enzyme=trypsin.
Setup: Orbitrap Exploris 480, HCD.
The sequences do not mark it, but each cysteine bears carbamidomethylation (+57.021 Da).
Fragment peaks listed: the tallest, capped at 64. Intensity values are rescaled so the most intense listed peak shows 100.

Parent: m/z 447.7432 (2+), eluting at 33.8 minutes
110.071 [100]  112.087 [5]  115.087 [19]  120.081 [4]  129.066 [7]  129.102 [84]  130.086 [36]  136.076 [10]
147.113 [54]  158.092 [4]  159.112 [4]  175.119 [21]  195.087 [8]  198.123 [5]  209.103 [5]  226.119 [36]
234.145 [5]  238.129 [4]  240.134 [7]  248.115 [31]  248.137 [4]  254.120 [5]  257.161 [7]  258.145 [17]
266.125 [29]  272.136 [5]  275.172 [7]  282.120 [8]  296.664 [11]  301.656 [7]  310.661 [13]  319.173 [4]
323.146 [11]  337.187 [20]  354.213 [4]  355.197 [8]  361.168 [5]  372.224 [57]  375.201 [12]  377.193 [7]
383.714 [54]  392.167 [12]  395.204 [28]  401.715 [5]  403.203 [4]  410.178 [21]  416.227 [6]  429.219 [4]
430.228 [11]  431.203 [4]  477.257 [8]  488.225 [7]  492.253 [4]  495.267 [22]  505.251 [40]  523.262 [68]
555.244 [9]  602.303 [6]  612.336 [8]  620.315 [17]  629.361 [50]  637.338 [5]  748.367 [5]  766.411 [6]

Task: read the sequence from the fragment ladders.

Neutral precursor mass: 893.472 Da, from m/z 447.7432 at charge 2+.

y series, read from the C-terminus, beginning at water plus a proton (19.018):
y1 147.113: +128.095 = K
y2 275.172: +128.059 = Q
y3 372.224: +97.052 = P
y 629.361: +257.137 = possibly E + K, or R + T (order not shown)
The gap from the last y ion to the whole peptide (MH+) is 265.12, which corresponds to possibly H + Q (order not shown)

b series read N-terminus first; origin at a proton (1.007):
b 129.066: +128.059 = possibly Q, or A + G (order not shown)
b 266.125: +137.059 = H
b 323.146: +57.021 = G
b 410.178: +87.032 = S
b 523.262: +113.084 = L/I
b 620.315: +97.053 = P
b 748.367: +128.052 = Q
Remaining mass between the last b ion and MH+ - H2O: 128.10 = K

Result: [gap 128.059]HGSLPQK, incomplete where a mass is shown. L stands for leucine or isoleucine, which have the same mass.

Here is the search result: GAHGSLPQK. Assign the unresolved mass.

GA weighs 128.059, for the gap of 128.059.
Whole peptide: calculated 893.472 Da, measured 893.472.

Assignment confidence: 99%
Fragment matches: 147.113 -> y1 +K; 275.172 -> y2 +Q; 372.224 -> y3 +P; 629.361 -> y6 +GSL; 383.714 -> y7^2 +H; 129.066 -> b2 +GA; 266.125 -> b3 +H; 323.146 -> b4 +G; 410.178 -> b5 +S; 523.262 -> b6 +L; 620.315 -> b7 +P; 310.661 -> b7^2; 748.367 -> b8 +Q; 129.102 -> y1-18; 130.086 -> y1-17; 257.161 -> y2-18; 258.145 -> y2-17; 354.213 -> y3-18; 355.197 -> y3-17; 612.336 -> y6-17; 375.201 -> y7-17^2; 248.115 -> b3-18; 392.167 -> b5-18; 505.251 -> b6-18; 602.303 -> b7-18; 301.656 -> b7-18^2; 238.129 -> a3; 495.267 -> a6; 195.087 -> internal HG; 198.123 -> internal PQ-28; 209.103 -> internal AH; 226.119 -> internal PQ; 282.120 -> internal HGS; 395.204 -> internal HGSL; 110.071 -> imm H